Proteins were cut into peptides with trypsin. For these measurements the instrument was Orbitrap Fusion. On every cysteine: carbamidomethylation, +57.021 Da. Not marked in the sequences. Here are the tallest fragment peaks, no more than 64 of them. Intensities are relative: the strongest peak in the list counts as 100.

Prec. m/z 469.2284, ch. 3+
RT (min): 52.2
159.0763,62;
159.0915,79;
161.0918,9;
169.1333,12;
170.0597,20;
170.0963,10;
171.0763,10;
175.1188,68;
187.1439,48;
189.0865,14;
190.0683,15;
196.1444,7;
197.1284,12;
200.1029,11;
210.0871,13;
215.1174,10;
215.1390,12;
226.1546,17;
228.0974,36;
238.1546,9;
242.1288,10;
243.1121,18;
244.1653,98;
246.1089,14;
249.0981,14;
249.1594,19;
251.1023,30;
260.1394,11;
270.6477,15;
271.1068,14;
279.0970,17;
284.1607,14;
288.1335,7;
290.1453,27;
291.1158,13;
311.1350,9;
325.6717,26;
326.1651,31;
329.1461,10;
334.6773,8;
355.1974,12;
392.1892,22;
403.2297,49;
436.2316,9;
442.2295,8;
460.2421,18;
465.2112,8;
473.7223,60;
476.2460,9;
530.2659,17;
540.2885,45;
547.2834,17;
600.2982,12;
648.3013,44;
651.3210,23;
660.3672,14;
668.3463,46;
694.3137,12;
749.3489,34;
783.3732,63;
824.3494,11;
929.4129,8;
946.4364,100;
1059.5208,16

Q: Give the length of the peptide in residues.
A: Number of residues: 12.

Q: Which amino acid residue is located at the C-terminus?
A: It is arginine (R).

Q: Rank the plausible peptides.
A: TGSTIYDQHLDR, high

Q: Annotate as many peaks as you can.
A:
* 175.1188 = y1
* 290.1453 = y2
* 403.2297 = y3
* 540.2885 = y4
* 270.6477 = y4++
* 668.3463 = y5
* 334.6773 = y5++
* 783.3732 = y6
* 392.1892 = y6++
* 946.4364 = y7
* 473.7223 = y7++
* 1059.5208 = y8
* 530.2659 = y8++
* 159.0763 = b2
* 246.1089 = b3
* 460.2421 = b5
* 651.3210 = y5-NH3
* 325.6717 = y5-H2O++
* 326.1651 = y5-NH3++
* 929.4129 = y7-NH3
* 465.2112 = y7-NH3++
* 228.0974 = b3-H2O
* 329.1461 = b4-H2O
* 442.2295 = b5-H2O
* 161.0918 = int(ST-CO)
* 171.0763 = int(ST-H2O)
* 187.1439 = int(TI-CO)
* 189.0865 = int(ST)
* 197.1284 = int(TI-H2O)
* 215.1390 = int(TI)
* 251.1023 = int(YD-CO)
* 279.0970 = int(YD)

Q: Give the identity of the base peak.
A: Peak m/z 946.4364 -> y7: the last 7 residues (YDQHLDR), charge 1+.

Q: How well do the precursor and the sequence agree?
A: Theory gives m/z 469.2284; the error is then 0.0 ppm.